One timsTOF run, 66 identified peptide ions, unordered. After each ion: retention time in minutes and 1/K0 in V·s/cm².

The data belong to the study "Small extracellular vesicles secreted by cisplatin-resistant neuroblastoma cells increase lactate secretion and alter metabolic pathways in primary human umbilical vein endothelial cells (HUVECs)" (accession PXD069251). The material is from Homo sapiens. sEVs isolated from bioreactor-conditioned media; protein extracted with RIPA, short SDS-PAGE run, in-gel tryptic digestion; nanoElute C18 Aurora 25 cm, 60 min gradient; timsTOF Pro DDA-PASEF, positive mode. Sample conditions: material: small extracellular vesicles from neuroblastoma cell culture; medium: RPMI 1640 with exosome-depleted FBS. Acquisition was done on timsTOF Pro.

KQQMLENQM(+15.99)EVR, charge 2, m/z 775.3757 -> 1/K0 1.005, RT 11.4 min
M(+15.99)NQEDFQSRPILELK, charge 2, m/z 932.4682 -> 1/K0 1.154, RT 29.4 min
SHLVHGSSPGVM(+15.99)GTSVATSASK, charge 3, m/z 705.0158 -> 1/K0 0.897, RT 12.4 min
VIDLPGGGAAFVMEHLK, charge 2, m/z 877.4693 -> 1/K0 1.237, RT 45.5 min
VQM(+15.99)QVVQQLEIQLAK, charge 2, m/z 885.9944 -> 1/K0 1.134, RT 39.8 min
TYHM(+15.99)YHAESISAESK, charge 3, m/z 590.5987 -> 1/K0 0.877, RT 10.7 min
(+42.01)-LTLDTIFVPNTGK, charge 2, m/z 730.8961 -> 1/K0 0.995, RT 49.5 min
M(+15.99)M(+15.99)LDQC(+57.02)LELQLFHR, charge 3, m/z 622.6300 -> 1/K0 0.868, RT 39.2 min
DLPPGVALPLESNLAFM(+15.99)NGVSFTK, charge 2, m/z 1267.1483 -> 1/K0 1.293, RT 54.5 min
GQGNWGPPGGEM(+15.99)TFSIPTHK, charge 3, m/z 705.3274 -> 1/K0 0.833, RT 30.7 min
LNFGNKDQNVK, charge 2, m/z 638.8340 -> 1/K0 0.935, RT 12.2 min
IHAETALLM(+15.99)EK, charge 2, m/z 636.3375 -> 1/K0 0.947, RT 19.4 min
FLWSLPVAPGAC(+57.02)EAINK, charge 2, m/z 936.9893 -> 1/K0 1.124, RT 49.3 min
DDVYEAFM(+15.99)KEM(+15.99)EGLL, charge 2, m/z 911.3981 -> 1/K0 1.094, RT 48.4 min
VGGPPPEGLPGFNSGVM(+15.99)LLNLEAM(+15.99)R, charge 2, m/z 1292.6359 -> 1/K0 1.320, RT 51.1 min
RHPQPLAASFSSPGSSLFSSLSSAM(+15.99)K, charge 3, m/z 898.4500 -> 1/K0 0.994, RT 38.6 min
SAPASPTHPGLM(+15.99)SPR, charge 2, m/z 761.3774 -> 1/K0 1.041, RT 13.2 min
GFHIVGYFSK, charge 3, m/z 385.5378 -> 1/K0 0.736, RT 30.5 min
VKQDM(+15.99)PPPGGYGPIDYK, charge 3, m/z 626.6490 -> 1/K0 0.823, RT 21.2 min
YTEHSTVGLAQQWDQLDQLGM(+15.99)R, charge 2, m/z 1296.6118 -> 1/K0 1.266, RT 38.8 min
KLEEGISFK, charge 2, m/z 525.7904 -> 1/K0 0.870, RT 19.0 min
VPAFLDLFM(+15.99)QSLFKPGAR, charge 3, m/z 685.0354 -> 1/K0 0.905, RT 56.1 min
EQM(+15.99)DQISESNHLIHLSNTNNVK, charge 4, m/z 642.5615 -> 1/K0 0.892, RT 23.0 min
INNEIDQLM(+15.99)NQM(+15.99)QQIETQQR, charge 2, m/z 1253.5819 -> 1/K0 1.234, RT 30.2 min
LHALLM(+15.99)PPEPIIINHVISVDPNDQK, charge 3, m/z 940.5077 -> 1/K0 1.031, RT 43.7 min
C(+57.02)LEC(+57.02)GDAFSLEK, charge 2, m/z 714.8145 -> 1/K0 0.998, RT 29.0 min
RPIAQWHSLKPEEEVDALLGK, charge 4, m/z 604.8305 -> 1/K0 0.887, RT 36.5 min
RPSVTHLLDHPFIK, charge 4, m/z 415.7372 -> 1/K0 0.747, RT 26.7 min
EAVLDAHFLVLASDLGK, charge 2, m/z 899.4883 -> 1/K0 1.195, RT 48.4 min
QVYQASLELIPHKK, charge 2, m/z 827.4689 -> 1/K0 1.107, RT 25.2 min
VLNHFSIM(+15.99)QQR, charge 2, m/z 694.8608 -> 1/K0 0.964, RT 18.5 min
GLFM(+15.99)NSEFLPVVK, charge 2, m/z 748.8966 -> 1/K0 1.020, RT 45.3 min
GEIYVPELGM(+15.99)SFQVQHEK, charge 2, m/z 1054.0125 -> 1/K0 1.315, RT 36.6 min
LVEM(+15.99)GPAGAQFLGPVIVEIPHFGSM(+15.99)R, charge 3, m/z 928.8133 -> 1/K0 1.162, RT 51.6 min
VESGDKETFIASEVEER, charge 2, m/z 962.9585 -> 1/K0 1.124, RT 24.9 min
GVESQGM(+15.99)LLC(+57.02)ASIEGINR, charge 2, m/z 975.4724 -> 1/K0 1.147, RT 37.2 min
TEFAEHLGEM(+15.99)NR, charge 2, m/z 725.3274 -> 1/K0 0.985, RT 16.0 min
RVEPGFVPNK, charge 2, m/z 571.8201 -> 1/K0 0.896, RT 14.7 min
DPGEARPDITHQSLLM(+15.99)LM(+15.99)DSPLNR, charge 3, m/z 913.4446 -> 1/K0 0.990, RT 36.3 min
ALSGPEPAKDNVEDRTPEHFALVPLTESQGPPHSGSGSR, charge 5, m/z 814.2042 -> 1/K0 1.044, RT 29.5 min
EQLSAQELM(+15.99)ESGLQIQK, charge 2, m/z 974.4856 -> 1/K0 1.153, RT 32.6 min
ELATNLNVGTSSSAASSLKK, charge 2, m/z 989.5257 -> 1/K0 1.241, RT 23.8 min
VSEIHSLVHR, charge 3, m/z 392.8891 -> 1/K0 0.713, RT 12.5 min
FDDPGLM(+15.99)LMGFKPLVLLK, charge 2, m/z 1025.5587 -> 1/K0 1.230, RT 55.2 min
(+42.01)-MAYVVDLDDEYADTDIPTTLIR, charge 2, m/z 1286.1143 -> 1/K0 1.313, RT 55.3 min
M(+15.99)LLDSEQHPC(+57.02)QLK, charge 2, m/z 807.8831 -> 1/K0 1.058, RT 18.4 min
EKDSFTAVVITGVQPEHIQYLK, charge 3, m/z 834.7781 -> 1/K0 1.013, RT 38.3 min
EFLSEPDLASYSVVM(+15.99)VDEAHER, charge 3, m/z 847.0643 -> 1/K0 1.088, RT 41.2 min
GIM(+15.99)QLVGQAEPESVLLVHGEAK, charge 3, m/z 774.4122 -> 1/K0 1.048, RT 40.0 min
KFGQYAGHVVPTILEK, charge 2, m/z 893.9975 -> 1/K0 1.112, RT 28.0 min
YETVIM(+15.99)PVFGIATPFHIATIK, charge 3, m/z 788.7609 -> 1/K0 1.019, RT 52.0 min
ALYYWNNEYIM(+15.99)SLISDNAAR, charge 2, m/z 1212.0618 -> 1/K0 1.276, RT 52.4 min
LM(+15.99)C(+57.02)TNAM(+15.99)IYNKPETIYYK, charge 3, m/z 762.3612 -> 1/K0 0.927, RT 25.2 min
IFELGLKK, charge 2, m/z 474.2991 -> 1/K0 0.825, RT 24.8 min
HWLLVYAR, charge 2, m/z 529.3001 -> 1/K0 0.894, RT 30.6 min
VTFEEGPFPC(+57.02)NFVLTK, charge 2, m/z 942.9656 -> 1/K0 1.126, RT 46.5 min
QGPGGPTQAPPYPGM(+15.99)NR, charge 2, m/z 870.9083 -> 1/K0 1.055, RT 17.8 min
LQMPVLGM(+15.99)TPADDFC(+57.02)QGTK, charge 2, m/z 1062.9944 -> 1/K0 1.182, RT 41.5 min
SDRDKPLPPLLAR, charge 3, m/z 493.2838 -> 1/K0 0.780, RT 26.2 min
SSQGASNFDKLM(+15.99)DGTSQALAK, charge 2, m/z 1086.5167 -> 1/K0 1.187, RT 24.1 min
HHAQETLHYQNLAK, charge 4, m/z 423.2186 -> 1/K0 0.780, RT 10.9 min
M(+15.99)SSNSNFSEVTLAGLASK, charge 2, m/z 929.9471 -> 1/K0 1.138, RT 36.7 min
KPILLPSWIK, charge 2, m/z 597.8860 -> 1/K0 0.906, RT 37.2 min
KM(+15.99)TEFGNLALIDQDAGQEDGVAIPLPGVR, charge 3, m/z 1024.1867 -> 1/K0 1.029, RT 48.7 min
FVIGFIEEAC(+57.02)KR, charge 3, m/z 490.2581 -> 1/K0 0.812, RT 36.7 min
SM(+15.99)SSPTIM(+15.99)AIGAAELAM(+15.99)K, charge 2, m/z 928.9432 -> 1/K0 1.130, RT 33.3 min